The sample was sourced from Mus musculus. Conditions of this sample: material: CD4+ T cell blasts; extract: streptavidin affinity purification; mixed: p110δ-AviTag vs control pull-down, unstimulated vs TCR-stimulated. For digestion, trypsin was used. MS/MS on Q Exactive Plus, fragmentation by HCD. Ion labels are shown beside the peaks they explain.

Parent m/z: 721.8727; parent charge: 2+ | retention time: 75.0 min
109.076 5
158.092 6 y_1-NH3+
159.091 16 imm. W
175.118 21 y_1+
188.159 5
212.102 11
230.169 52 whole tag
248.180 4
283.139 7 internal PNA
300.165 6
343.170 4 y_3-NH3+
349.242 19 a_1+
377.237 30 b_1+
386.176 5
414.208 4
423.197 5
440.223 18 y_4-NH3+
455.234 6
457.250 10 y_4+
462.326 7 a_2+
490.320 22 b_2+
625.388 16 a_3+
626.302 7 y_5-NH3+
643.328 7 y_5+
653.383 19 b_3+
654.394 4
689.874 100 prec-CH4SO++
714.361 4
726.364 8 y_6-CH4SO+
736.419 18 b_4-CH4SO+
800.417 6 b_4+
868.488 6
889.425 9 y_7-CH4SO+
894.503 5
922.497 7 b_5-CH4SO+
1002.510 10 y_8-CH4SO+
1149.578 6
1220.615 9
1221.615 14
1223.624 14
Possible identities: {"[+229.1629]-FLYM[+15.9949]WPNAR": "very strong"}
Modified residues: a TMT 6/10/11-plex tag on the N-terminus and oxidation on M4 | Elemental formula: C66[13C]4H100N15[15N]O15S | Monoisotopic mass: 1441.7379 Da | Share of listed intensity explained: 79% | Cleavages seen: 6 of 8 | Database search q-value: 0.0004 | Precursor neutral mass: 1441.731 Da